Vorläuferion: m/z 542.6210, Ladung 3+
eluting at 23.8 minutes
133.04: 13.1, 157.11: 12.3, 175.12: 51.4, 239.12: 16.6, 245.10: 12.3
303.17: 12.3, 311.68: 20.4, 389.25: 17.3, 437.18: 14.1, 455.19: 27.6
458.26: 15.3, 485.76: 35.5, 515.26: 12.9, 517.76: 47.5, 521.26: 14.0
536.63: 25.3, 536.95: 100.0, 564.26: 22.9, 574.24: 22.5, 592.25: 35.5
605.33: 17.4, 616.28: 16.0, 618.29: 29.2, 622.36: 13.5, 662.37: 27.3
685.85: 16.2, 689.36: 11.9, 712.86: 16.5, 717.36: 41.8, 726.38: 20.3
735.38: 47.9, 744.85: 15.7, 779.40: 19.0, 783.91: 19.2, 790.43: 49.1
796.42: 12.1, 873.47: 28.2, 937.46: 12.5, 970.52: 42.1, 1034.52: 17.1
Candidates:
- RVAMC(cam)VLSSPHGRR, high
Formula: C66H116N26O18S2
Theoretical neutral mass: 1624.8402 Da
Bond coverage: 8 of 13
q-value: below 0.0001
Neutral mass: 1624.841 Da
Ions assigned: 175.12 = y1, 622.36 = y5, 311.68 = y5²⁺, 796.42 = y7, 685.85 = y12²⁺, 735.38 = y13²⁺, 458.26 = b4, 618.29 = b5, 717.36 = b6, 726.38 = b13²⁺, 157.11 = y1-H2O, 605.33 = y5-NH3, 303.17 = y5-NH3²⁺, 779.40 = y7-NH3, 689.36 = a6, 536.95 = precursor-NH3³⁺, 133.04 = C(cam) immonium

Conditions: Proteins were digested with trypsin. MS/MS on Orbitrap Exploris 480, fragmentation by HCD.